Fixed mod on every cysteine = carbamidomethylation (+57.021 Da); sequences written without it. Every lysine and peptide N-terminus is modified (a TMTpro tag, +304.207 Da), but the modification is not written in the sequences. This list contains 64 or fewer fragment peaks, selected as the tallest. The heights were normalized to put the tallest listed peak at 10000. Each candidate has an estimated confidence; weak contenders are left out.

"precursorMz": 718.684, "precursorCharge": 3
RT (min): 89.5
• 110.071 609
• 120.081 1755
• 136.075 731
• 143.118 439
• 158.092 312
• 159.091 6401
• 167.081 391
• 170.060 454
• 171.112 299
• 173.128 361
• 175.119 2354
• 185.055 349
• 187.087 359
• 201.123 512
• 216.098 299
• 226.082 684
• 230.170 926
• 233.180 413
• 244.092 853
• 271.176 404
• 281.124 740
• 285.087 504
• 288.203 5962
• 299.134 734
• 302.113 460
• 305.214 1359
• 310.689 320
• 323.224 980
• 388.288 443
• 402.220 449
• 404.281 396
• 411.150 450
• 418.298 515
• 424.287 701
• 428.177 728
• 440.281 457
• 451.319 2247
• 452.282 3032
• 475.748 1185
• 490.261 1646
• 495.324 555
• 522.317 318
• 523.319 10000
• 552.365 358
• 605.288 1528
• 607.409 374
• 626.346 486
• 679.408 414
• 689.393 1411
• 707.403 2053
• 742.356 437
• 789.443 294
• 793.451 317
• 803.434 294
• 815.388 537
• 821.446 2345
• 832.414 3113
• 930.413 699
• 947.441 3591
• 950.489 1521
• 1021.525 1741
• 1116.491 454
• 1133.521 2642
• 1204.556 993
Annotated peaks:
- 523.319: b2
- 159.091: immonium W
- 288.203: y2
- 947.441: y8
- 832.414: y7
- 452.282: b1
- 1133.521: y9
- 175.119: y1
- 821.446: b5
- 707.403: b4
- 120.081: immonium F
- 1021.525: b7
- 490.261: y4
- 605.288: y5
- 950.489: b6
- 689.393: b4-H2O
- 305.214: intact tag
- 1204.556: y10
- 244.092: int(NE)
- 281.124: int(PSN-H2O)
- 299.134: int(PSN)
- 428.177: int(PSNE)
- 424.287: a1
- 930.413: y8-NH3
- 226.082: int(NE-H2O)
- 495.324: a2
- 815.388: y7-NH3
- 302.113: int(WD)
- 1116.491: y9-NH3
- 679.408: a4
- 271.176: y2-NH3
- 793.451: a5
- 158.092: y1-NH3
- 216.098: int(NE-CO)
- 803.434: b5-H2O
Proposed peptide: FAPSNEAWDNLDSDIR [firm, 99%]
Modified residues: only the fixed ones
Elemental formula: C88[13C]7H141N23[15N]2O32
Calculated monoisotopic mass: 2153.0350 Da
Share of listed intensity explained: 80%
Backbone bonds with an ion: 12 of 15
Protein match: Periostin (POSTN, Q15063)
Location: 135-150
Species: Homo sapiens
Measured neutral mass: 2153.030 Da
Specificity: one end was not made by the enzyme

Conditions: Origin (species): Homo sapiens. Digestion: trypsin. Instrument used: Orbitrap Exploris 480. Fragmentation used: HCD.